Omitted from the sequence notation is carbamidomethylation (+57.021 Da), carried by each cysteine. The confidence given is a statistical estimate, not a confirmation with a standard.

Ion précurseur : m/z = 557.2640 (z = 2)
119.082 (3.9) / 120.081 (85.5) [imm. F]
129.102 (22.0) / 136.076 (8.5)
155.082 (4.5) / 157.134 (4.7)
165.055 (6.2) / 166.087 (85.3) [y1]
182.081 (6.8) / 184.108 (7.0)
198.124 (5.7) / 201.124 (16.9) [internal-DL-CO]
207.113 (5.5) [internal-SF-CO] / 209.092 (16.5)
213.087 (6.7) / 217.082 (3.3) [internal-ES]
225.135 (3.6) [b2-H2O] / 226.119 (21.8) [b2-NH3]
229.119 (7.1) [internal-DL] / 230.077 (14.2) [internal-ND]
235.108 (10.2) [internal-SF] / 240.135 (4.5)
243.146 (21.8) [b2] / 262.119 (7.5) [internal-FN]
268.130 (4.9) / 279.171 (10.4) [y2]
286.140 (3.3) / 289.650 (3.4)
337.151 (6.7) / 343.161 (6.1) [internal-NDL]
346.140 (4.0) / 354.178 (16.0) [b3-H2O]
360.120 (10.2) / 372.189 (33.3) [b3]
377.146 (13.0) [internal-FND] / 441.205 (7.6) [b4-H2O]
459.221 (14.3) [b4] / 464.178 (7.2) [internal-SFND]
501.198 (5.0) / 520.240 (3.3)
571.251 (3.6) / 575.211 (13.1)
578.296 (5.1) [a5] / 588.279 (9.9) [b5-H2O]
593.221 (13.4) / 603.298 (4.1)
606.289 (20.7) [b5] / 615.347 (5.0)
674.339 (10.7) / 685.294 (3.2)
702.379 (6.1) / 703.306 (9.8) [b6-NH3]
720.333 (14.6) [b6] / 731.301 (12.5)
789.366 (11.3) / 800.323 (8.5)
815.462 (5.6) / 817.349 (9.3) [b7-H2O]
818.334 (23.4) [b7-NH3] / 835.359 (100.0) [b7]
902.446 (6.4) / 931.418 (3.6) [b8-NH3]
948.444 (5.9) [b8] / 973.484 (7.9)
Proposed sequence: NKESFNDLF
How sure: 99%
Not ruled out: nothing close
Elemental formula: C50H72N12O17; Monoisotopic mass: 1112.5138 Da; Share of listed intensity explained: 70%; Source protein: Probable rRNA-processing protein EBP2 homolog (C18A3.3, Q09958); Organism: Caenorhabditis elegans; Measured neutral mass: 1112.513 Da; Order not fixed by the main ion series: N1-K2

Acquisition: Source species: Caenorhabditis elegans. Sample conditions: strain: syp-4::ha(ie29); gfp::cosa-1(meIs8); genotype: HA-tagged SYP-4, GFP-tagged COSA-1; material: meiotic nuclei from germline; time: young adult (48 hours after L1); medium: peptone-enriched nematode growth medium with E. coli OP50; treatment: bait: anti-HA antibody (SYP-4::HA); extract: anti-HA immunoprecipitation, in-gel digestion. Proteolysis: chymotrypsin.